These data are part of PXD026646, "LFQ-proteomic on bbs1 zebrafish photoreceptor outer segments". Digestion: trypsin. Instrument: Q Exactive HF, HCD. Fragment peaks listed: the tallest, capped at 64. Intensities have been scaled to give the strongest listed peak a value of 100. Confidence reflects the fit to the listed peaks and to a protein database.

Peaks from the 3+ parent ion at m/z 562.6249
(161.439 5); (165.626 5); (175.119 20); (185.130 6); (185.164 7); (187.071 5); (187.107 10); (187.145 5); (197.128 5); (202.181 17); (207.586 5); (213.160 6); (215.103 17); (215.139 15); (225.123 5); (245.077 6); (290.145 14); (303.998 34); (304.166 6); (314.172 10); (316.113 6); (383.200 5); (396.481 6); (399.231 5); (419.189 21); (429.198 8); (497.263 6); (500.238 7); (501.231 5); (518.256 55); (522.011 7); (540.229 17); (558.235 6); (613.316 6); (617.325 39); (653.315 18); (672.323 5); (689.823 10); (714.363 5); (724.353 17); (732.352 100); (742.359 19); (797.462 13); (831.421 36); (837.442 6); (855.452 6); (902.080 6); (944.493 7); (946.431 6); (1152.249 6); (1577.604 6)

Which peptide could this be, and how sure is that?
ELADELALVDVVEDR
Assignment confidence: confident, 99%
Competing matches: none

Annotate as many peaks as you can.
175.119: y1
290.145: y2
419.189: y3
518.256: y4
617.325: y5
732.352: y6
831.421: y7
314.172: b3
429.198: b4
558.235: b5
742.359: b7
855.452: b8
501.231: y4-NH3
225.123: b2-H2O
540.229: b5-H2O
653.315: b6-H2O
724.353: b7-H2O
837.442: b8-H2O
215.139: a2
714.363: a7
185.130: internal-LA
185.164: internal-LV-CO
187.071: internal-AD
187.107: internal-VD-CO
213.160: internal-LV
215.103: internal-VD
245.077: internal-DE
316.113: internal-ADE

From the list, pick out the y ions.
y1, y2, y3, y4, y5, y6 and y7.

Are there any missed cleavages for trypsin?
No site was missed.

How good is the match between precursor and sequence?
Calculation gives m/z 562.6246, hence an error of +0.5 ppm.

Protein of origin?
L-lactate dehydrogenase B-A chain (ldhba, Q9PVK4), residues 44 to 58.